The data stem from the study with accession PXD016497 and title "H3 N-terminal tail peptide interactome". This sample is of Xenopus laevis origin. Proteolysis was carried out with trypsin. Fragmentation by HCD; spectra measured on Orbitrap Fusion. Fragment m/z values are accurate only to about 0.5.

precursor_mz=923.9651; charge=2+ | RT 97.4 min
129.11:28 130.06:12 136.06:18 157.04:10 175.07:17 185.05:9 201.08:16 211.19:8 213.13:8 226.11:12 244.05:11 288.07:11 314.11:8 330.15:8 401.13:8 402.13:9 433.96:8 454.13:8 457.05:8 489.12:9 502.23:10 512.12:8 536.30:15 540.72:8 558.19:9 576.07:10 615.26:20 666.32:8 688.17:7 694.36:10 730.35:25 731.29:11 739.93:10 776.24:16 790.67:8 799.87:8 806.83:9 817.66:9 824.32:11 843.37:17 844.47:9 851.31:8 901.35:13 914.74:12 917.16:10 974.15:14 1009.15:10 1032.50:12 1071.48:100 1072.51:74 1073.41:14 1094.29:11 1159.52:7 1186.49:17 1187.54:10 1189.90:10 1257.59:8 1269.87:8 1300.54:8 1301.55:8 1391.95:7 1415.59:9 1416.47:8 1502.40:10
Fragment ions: y1 = 175.07 | y3 = 401.13 | y4 = 502.23 | y5 = 615.26 | y6 = 730.35 | y7 = 843.37 | y9 = 1071.48 | y9 2+ = 536.30 | y10 = 1186.49 | y11 = 1300.54 | y12 = 1415.59 | y15 2+ = 824.32 | b2 = 201.08 | b8 = 776.24 | y1-H2O = 157.04 | b3 or y2 = 288.07 | prec-H2O 2+ = 914.74 | y6 13C = 731.29 | y7 13C = 844.47 | y9 13C = 1072.51 | y10 13C = 1187.54 | y11 13C = 1301.55 | y12 13C = 1416.47
Assignment: LSSGSDNDPMIDLTLIR
How sure: 99%
PTMs: none; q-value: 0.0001; Neutral mass: 1845.916 Da; Stretches of unproven order: L1-S2, S3-S5, P9-M10